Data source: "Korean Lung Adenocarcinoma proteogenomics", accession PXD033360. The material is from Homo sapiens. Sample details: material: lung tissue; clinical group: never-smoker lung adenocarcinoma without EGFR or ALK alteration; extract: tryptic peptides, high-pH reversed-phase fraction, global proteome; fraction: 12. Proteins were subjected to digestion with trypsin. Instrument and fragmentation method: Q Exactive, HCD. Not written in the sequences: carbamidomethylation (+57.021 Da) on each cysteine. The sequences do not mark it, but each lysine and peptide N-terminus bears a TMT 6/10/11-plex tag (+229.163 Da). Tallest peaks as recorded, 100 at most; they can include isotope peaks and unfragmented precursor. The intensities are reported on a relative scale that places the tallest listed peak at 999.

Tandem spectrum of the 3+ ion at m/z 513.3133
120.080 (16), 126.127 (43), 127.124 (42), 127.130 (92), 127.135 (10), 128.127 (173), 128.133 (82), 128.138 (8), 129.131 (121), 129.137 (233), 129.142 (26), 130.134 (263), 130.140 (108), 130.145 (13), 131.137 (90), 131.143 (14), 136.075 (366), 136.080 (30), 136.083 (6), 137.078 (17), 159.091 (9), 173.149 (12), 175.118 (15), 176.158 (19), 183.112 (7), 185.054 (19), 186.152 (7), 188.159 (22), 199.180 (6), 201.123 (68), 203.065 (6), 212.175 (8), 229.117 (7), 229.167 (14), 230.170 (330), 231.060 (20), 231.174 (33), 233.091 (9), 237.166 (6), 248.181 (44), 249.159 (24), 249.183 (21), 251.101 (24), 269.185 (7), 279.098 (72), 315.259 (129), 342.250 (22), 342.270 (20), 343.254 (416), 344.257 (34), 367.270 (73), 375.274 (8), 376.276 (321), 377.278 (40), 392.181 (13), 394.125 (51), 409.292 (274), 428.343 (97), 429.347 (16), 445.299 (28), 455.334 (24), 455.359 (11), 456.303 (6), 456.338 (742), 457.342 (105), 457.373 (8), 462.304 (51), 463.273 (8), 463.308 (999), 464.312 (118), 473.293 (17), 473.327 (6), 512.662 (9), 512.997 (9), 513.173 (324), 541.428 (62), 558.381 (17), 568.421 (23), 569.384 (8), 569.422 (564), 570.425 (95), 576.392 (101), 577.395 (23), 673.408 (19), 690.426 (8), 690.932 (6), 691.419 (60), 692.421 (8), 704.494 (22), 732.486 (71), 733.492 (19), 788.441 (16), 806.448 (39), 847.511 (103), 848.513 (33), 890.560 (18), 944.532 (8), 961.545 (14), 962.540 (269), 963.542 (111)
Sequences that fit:
1. LIIYDDLSK [99%]
PTMs: only the fixed ones; Precursor error: +0.8 ppm; Cleavages seen: 8 of 8; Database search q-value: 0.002; Protein's organism: Homo sapiens; Precursor neutral mass: 1536.918 Da; Peptide ends: one end was not made by the enzyme; Stretches of unproven order: none
Annotated peaks: reporter = 126.127, reporter = 127.124, reporter = 127.130, reporter = 127.135, reporter = 128.127, reporter = 128.133, reporter = 128.138, reporter = 129.131, reporter = 129.137, reporter = 129.142, reporter = 130.134, reporter = 130.140, reporter = 130.145, reporter = 131.137, reporter = 131.143, imm. Y = 136.075, imm. Y iso1 = 137.078, int LS-H2O = 183.112, int LS = 201.123, int DD-CO = 203.065, int DL = 229.117, intact tag = 230.170, int DD = 231.060, intact tag iso1 = 231.174, int YD-CO = 251.101, int YD = 279.098, a1+ = 315.259, b1+ = 343.254, b1+ iso1 = 344.257, y1+ = 376.276, y1+ iso1 = 377.278, int IYD = 392.181, int YDD = 394.125, a2+ = 428.343, a2+ iso1 = 429.347, y2-H2O+ = 445.299, b2+ = 456.338, b2+ iso1 = 457.342, y2+ = 463.308, y2+ iso1 = 464.312, a3+ = 541.428, y3-H2O+ = 558.381, b3+ = 569.422, b3+ iso1 = 570.425, y3+ = 576.392, y3+ iso1 = 577.395, y4-H2O+ = 673.408, y4+ = 691.419, y4+ iso1 = 692.421, a4+ = 704.494, b4+ = 732.486, b4+ iso1 = 733.492, y5-H2O+ = 788.441, y5+ = 806.448, b5+ = 847.511, b5+ iso1 = 848.513, b6-H2O+ = 944.532, b6+ = 962.540, b6+ iso1 = 963.542